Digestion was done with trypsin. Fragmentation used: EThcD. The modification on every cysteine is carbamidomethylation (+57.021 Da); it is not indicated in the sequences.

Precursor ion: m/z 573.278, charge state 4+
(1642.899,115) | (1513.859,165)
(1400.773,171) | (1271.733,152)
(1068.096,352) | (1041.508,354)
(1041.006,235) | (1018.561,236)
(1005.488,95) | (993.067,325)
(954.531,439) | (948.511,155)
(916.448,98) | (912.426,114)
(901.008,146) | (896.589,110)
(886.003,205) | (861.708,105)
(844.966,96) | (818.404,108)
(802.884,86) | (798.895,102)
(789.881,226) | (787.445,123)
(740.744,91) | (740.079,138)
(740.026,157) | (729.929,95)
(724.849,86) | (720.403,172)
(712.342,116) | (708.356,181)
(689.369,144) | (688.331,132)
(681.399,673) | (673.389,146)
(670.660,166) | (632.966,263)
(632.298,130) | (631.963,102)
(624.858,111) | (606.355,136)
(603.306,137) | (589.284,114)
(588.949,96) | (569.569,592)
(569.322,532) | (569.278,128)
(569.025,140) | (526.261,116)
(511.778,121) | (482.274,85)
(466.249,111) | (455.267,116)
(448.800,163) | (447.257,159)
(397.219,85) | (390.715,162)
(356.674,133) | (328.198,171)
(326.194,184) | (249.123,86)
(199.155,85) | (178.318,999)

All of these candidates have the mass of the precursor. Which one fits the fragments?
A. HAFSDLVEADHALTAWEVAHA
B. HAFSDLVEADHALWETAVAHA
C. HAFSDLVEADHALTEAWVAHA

Result: A, HAFSDLVEADHALTAWEVAHA.

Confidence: high
Ions assigned:
m/z 397.219: y4
m/z 526.261: y5
m/z 712.342: y6
m/z 356.674: y6++
m/z 603.306: y11++
m/z 789.881: b15++
m/z 588.949: b16+++
m/z 631.963: b17+++
m/z 916.448: c8
m/z 1005.488: c18++
m/z 670.660: c18+++
m/z 1041.006: c19++
m/z 740.026: c20+++
m/z 569.025: parent-NH3++++
m/z 569.278: parent-NH3++++ isotope
m/z 589.284: b16+++ isotope
m/z 632.298: b17+++ isotope
m/z 1041.508: c19++ isotope